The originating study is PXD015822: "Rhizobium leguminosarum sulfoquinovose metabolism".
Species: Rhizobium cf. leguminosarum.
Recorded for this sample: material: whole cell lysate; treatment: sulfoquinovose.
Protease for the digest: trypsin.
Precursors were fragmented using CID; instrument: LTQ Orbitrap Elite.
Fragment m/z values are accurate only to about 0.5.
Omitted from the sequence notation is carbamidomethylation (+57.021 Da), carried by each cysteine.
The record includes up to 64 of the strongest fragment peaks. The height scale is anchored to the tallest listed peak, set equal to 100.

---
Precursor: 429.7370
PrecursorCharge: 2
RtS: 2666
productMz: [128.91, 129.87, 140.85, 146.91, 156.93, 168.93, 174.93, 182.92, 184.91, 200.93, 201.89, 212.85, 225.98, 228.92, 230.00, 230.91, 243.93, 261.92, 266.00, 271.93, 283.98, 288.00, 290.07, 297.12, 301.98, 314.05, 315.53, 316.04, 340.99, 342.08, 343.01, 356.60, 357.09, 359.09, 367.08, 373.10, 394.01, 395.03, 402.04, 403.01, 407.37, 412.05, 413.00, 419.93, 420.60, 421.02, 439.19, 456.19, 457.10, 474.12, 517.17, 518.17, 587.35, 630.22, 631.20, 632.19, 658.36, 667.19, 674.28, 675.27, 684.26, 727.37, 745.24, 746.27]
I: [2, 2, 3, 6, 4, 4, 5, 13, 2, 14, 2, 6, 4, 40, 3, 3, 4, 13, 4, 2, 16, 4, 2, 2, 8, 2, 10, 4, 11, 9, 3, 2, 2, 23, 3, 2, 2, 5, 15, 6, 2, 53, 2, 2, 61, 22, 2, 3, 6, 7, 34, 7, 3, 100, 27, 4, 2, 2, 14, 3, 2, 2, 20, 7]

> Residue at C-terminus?
Arginine (R)

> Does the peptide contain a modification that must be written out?
Modifications to report: none.

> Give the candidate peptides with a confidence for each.
LDLDNIR, probability 98%

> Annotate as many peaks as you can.
y1	174.93
y2	288.00
y3	402.04
y4	517.17
y5	630.22
y5²⁺	315.53
y6	745.24
b2	228.92
b3	342.08
b4	457.10
b6	684.26
b4-H2O	439.19
b6-NH3	667.19
a2	200.93
a3	314.05
parent-H2O²⁺	420.60
y4+i	518.17
y5+i	631.20
y6+i	746.27

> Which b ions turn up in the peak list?
b2, b3, b4 and b6.

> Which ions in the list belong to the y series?
y1, y2, y3, y4, y5 and y6.